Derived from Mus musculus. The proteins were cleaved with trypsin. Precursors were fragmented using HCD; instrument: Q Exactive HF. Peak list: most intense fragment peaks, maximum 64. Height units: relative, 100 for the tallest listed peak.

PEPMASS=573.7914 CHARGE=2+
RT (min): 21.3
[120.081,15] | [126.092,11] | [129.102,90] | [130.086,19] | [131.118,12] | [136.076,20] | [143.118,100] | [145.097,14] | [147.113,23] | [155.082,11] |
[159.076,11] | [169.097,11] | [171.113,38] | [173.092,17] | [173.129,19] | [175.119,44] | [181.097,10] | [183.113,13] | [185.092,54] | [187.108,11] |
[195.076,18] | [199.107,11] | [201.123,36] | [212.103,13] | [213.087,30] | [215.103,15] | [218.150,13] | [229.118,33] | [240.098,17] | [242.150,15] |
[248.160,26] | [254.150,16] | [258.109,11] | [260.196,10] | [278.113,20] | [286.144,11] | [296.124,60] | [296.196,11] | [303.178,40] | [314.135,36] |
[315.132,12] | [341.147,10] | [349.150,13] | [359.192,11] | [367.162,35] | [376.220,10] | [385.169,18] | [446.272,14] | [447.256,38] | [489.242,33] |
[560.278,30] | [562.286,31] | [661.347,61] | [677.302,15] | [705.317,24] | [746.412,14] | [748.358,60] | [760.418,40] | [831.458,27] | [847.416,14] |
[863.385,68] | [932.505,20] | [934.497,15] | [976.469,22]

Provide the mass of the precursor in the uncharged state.
Take the m/z, subtract 1.00728, multiply what remains by 2, and you get 1145.568 Da.

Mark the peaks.
143.118: a(2)
171.113: b(2)
175.119: y(1)
240.098: int(AGE-H2O)
258.109: int(AGE)
303.178: y(2)
315.132: int(GEQ)
489.242: y(4)
560.278: y(5)
748.358: y(7)
863.385: y(8)
976.469: y(9)

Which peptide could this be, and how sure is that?
GIIDSTAGEQR
Assignment confidence: near certain, 99%

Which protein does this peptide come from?
Plasma membrane calcium-transporting ATPase 4 (Atp2b4, Q6Q477), residues 768 to 778.

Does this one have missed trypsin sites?
It has none.

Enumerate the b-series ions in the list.
b2.